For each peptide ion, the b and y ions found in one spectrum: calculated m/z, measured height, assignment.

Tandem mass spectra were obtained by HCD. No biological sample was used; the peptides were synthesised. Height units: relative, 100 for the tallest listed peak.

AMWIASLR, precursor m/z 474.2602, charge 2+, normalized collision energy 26
175.119:4.0 y1
203.085:15.0 b2
288.203:2.0 y2
373.221:16.0 y6²⁺
375.235:15.0 y3
389.164:22.0 b3
438.742:2.0 y7²⁺
446.272:94.0 y4
502.248:3.0 b4
559.356:79.0 y5
745.436:100.0 y6
876.476:1.0 y7

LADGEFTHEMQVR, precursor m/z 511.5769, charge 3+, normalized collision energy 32
175.119:13.0 y1
185.128:27.0 b2
274.187:5.0 y2
300.155:4.0 b3
400.198:35.0 y6²⁺
402.246:9.0 y3
450.721:24.0 y7²⁺
524.256:29.0 y8²⁺
533.286:28.0 y4
588.777:7.0 y9²⁺
617.288:63.0 y10²⁺
662.329:46.0 y5
674.801:100.0 y11²⁺
679.806:3.0 b12²⁺
710.320:82.0 y12²⁺
799.388:58.0 y6
900.436:41.0 y7
1047.504:19.0 y8
1233.568:2.0 y10

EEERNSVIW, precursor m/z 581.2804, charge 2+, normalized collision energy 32
205.097:100.0 y1
259.092:3.0 b2
318.181:35.0 y2
373.159:7.0 b6²⁺
544.236:6.0 b4
745.311:26.0 b6
774.426:3.0 y6
844.380:98.0 b7
903.468:45.0 y7
957.464:86.0 b8
1032.511:6.0 y8

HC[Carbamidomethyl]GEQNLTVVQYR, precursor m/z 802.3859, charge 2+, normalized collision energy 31
175.119:13.0 y1
298.097:68.0 b2
338.182:8.0 y2
355.118:3.0 b3
466.241:14.0 y3
484.161:13.0 b4
565.309:18.0 y4
612.219:7.0 b5
664.378:12.0 y5
726.262:6.0 b6
733.856:5.0 y12²⁺
765.425:32.0 y6
839.346:9.0 b7
878.509:17.0 y7
940.394:6.0 b8
992.552:27.0 y8
1039.463:7.0 b9
1120.611:25.0 y9
1138.531:8.0 b10
1249.654:11.0 y10
1266.590:3.0 b11
1306.675:100.0 y11
1466.706:70.0 y12